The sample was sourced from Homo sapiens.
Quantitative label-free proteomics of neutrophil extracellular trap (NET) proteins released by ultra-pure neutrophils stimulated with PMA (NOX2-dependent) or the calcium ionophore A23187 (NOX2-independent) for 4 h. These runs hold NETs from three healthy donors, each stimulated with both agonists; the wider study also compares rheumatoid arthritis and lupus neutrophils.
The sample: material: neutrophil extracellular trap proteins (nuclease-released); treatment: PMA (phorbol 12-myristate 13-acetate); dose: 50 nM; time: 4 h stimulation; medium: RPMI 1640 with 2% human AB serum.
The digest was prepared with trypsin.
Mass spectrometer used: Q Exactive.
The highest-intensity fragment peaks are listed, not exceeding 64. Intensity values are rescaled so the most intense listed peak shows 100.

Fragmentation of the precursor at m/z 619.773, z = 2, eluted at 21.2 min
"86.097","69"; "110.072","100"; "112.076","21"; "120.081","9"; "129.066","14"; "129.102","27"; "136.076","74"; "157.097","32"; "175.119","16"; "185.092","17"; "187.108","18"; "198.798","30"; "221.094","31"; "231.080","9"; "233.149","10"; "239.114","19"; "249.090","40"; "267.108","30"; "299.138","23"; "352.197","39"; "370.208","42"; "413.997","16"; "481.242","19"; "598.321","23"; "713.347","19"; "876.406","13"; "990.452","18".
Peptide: M[+15.9949]TNYDVEHTI
Reliability: confident
PTMs: oxidation on M1
Chemical formula: C52H79N13O20S
Matched intensity: 74%
Cleavages seen: 6 of 9
Species: Homo sapiens
Measured neutral mass: 1237.531 Da
Peptide ends: one end was not made by the enzyme
Fragment ions:
"86.097","69" "Imm-L/I"; "110.072","100" "Imm-H"; "112.076","21" "?"; "120.081","9" "?"; "129.066","14" "?"; "129.102","27" "?"; "136.076","74" "Imm-Y"; "157.097","32" "?"; "175.119","16" "?"; "185.092","17" "b2-CH4SO"; "187.108","18" "?"; "198.798","30" "?"; "221.094","31" "a2"; "231.080","9" "b2-H2O"; "233.149","10" "y2"; "239.114","19" "internal HT"; "249.090","40" "b2"; "267.108","30" "internal EH"; "299.138","23" "?"; "352.197","39" "y3-H2O"; "370.208","42" "y3"; "413.997","16" "?"; "481.242","19" "y4-H2O"; "598.321","23" "y5"; "713.347","19" "y6"; "876.406","13" "y7"; "990.452","18" "y8".